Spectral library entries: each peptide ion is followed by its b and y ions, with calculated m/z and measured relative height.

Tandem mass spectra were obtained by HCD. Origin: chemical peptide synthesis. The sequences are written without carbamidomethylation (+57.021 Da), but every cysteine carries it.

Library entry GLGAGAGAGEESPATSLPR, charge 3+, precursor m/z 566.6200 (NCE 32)
171.11 22 b2
175.12 31 y1
228.13 100 b3
272.17 42 y2
287.17 12 y5²⁺
299.17 25 b4
356.19 2 b5
371.22 41 y7²⁺
414.73 7 y8²⁺
427.23 7 b6
472.29 41 y4
484.25 9 b7
555.29 8 b8
572.29 1 y11²⁺
573.34 74 y5
612.31 8 b9
644.37 56 y6
741.43 90 y7
828.46 23 y8
870.40 9 b11
957.43 12 b12
957.50 2 y9
1086.54 7 y10
1143.56 7 y11

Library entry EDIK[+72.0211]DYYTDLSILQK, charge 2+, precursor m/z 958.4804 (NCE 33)
147.11 31 y1
245.08 100 b2
275.17 17 y2
388.26 28 y3
588.37 20 y5
701.46 14 y6
917.53 19 y8
1080.59 34 y9
1243.66 26 y10
1358.68 36 y11
1558.80 23 y12

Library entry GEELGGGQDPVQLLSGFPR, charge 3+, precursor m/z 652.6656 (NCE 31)
175.12 4 y1
187.07 52 b2
272.17 14 y2
282.15 1 y5²⁺
316.11 39 b3
419.24 6 y3
429.20 5 b4
476.26 45 y4
486.22 5 b5
543.24 4 b6
557.32 3 y10²⁺
563.29 100 y5
600.26 1 b7
676.38 43 y6
707.38 1 y13²⁺
728.32 3 b8
764.40 1 y15²⁺
789.46 45 y7
843.35 16 b9
917.52 33 y8
940.40 2 b10
1016.59 5 y9
1039.47 12 b11
1113.64 13 y10
1167.53 11 b12
1228.67 4 y11
1280.61 3 b13

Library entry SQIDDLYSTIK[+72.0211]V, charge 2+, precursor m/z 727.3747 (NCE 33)
118.09 2 y1
216.10 42 b2
318.20 100 y2
329.18 8 b3
431.29 5 y3
559.24 14 b5
672.32 13 b6
835.38 9 b7

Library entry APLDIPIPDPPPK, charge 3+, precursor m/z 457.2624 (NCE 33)
147.11 4 y1
169.10 6 b2
171.11 2 y3²⁺
219.64 3 y4²⁺
244.17 14 y2
282.18 4 b3
325.68 8 y6²⁺
341.22 32 y3
397.21 18 b4
438.27 100 y4
510.29 29 b5
607.34 7 b6
650.35 5 y6
720.43 1 b7

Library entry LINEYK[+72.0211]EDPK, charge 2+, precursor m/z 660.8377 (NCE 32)
147.11 16 y1
227.18 26 b2
244.17 100 y2
341.22 13 b3
359.19 3 y3
426.21 3 y6²⁺
470.26 1 b4
488.24 15 y4
633.32 2 b5
688.35 10 y5
851.41 27 y6
962.48 1 b7
980.46 11 y7
1094.50 49 y8
1207.58 3 y9

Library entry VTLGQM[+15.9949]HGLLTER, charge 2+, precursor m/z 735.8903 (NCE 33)
175.12 79 y1
201.12 29 b2
304.16 8 y2
405.21 37 y3
413.23 14 y7²⁺
486.75 15 y8²⁺
518.29 25 y4
579.29 44 y10²⁺
631.38 16 y5
635.83 43 y11²⁺
686.36 23 y12²⁺
688.40 100 y6
825.46 96 y7
972.49 24 y8
1157.57 24 y10
1270.66 15 y11

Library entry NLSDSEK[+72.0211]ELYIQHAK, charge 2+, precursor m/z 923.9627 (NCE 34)
147.11 38 y1
218.15 28 y2
228.13 100 b2
315.17 21 b3
355.21 88 y3
430.19 12 b4
483.27 58 y4
517.23 12 b5
596.35 64 y5
601.33 16 y9²⁺
759.41 82 y6
872.50 65 y7
1001.54 69 y8
1201.66 64 y9
1330.70 23 y10
1417.73 47 y11
1532.76 24 y12
1619.79 50 y13

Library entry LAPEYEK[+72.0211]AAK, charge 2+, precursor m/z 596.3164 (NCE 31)
147.11 10 y1
185.13 15 b2
218.15 6 y2
282.18 1 b3
289.19 5 y3
411.22 1 b4
452.23 1 b7²⁺
455.73 1 y7²⁺
489.30 8 y4
504.26 100 y8²⁺
539.77 3 y9²⁺
574.29 1 b5
618.35 8 y5
703.33 1 b6
781.41 37 y6
910.45 24 y7
1007.50 22 y8
1045.52 1 b9
1078.54 2 y9

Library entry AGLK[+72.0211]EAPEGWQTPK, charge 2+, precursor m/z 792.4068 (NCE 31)
129.07 4 b2
147.11 18 y1
242.15 18 b3
244.17 34 y2
345.21 13 y3
370.20 4 b7²⁺
442.27 32 b4
471.74 2 y8²⁺
473.27 13 y4
507.26 3 y9²⁺
556.27 2 b10²⁺
571.78 2 y10²⁺
620.30 1 b11²⁺
642.35 8 b6
659.35 3 y5
670.83 1 b12²⁺
671.84 5 y11²⁺
716.37 22 y6
845.42 9 y7
868.44 2 b8
925.46 9 b9
942.47 100 y8
1013.51 56 y9
1111.54 2 b10
1142.55 51 y10
1342.66 7 y11
1437.70 1 b13

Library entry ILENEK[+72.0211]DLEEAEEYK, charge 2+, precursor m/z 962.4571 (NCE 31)
147.11 28 y1
227.18 100 b2
310.18 53 y2
356.22 16 b3
439.22 23 y3
470.26 8 b4
505.74 1 y8²⁺
514.27 1 b8²⁺
568.26 25 y4
578.79 1 b9²⁺
599.30 18 b5
639.30 48 y5
643.31 3 b10²⁺
663.31 5 y10²⁺
678.83 1 b11²⁺
727.83 1 y11²⁺
768.34 39 y6
784.85 1 y12²⁺
799.42 6 b6
849.37 1 y13²⁺
897.38 50 y7
905.92 1 y14²⁺
914.45 7 b7
1010.47 40 y8
1027.53 4 b8
1125.49 69 y9
1156.57 2 b9
1285.62 1 b10
1325.61 46 y10
1356.65 1 b11
1454.65 14 y11
1485.70 1 b12
1568.70 17 y12
1614.74 1 b13
1697.74 13 y13
1810.82 1 y14

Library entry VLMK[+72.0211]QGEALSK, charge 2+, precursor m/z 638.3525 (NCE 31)
147.11 26 y1
213.16 100 b2
234.14 15 y2
274.16 1 y5²⁺
347.23 2 y3
418.27 5 y4
466.76 6 y8²⁺
532.28 11 y9²⁺
544.32 4 b4
547.31 12 y5
588.82 1 y10²⁺
604.33 30 y6
729.40 1 b6
732.39 20 y7
858.44 4 b7
932.50 20 y8
1063.55 22 y9
1176.63 2 y10

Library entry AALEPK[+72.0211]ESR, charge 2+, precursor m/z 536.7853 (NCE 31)
143.08 17 b2
175.12 47 y1
256.17 24 b3
262.15 12 y2
296.16 2 y4²⁺
344.68 46 y5²⁺
385.21 8 b4
391.19 6 y3
409.21 5 y6²⁺
465.75 2 y7²⁺
482.26 1 b5
591.31 4 y4
682.38 1 b6
688.36 100 y5
817.41 20 y6
930.49 14 y7

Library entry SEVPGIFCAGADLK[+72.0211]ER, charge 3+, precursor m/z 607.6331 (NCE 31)
175.12 29 y1
217.08 1 b2
304.16 8 y2
402.22 4 y6²⁺
430.73 2 y7²⁺
466.25 13 y8²⁺
504.28 15 y3
617.36 11 y4
704.85 4 y12²⁺
730.38 17 b7
732.39 1 y5
753.37 1 y13²⁺
803.43 14 y6
860.45 71 y7
931.48 100 y8
1091.52 1 y9